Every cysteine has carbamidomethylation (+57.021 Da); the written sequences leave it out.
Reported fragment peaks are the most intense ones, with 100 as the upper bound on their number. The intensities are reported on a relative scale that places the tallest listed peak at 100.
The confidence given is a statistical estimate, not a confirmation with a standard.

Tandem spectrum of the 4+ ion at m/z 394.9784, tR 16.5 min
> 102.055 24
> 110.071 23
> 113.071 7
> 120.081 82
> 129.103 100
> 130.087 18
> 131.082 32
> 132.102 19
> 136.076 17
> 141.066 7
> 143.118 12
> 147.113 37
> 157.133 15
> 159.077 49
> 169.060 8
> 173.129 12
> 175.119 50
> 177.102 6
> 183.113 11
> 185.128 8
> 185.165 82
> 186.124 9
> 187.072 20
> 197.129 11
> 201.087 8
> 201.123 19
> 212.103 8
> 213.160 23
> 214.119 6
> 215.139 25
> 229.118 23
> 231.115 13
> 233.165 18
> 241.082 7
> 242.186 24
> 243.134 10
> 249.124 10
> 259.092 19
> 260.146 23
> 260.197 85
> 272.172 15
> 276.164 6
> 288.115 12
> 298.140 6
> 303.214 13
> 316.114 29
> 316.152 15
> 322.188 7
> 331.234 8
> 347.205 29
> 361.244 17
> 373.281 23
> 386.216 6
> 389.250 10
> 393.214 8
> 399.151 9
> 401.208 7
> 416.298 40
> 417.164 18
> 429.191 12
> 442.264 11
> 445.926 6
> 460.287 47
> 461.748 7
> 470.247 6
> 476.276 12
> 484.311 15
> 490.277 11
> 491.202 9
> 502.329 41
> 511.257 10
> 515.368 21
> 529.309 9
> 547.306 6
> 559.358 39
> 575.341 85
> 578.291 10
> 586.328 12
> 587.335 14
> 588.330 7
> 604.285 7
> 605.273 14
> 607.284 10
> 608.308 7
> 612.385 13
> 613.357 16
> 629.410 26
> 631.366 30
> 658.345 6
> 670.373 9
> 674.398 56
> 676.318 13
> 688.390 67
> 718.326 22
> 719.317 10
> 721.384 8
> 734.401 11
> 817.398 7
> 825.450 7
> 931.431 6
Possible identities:
1. IEGGQHLNVNVLKR | fairly confident
Modified residues: none
Molecular formula: C68H117N23O20
Error: -0.0 ppm
Intensity explained: 13%
Bonds covered: 6 of 13
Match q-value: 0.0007
Protein match: Autonomous glycyl radical cofactor (grcA, Q9KPK6)
Residues: 65-78
Measured neutral mass: 1575.884 Da
Ions assigned: y1 (175.119), y2 (303.214), y3 (416.298), y4 (515.368), y5 (629.410), b2 (243.134), y5-NH3 (612.385), b6-H2O (604.285), b6-NH3 (605.273), a2 (215.139), immonium E (102.055), immonium H (110.071)

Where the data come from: The sample was sourced from Vibrio cholerae O1 biovar El Tor str. N16961. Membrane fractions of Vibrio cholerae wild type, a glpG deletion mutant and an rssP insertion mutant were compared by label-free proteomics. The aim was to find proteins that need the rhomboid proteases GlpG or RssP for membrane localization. The sample: strain: N16961; material: membrane fraction; fraction: gel band 10. The protease here was trypsin. The measurements were made on Orbitrap Fusion Lumos.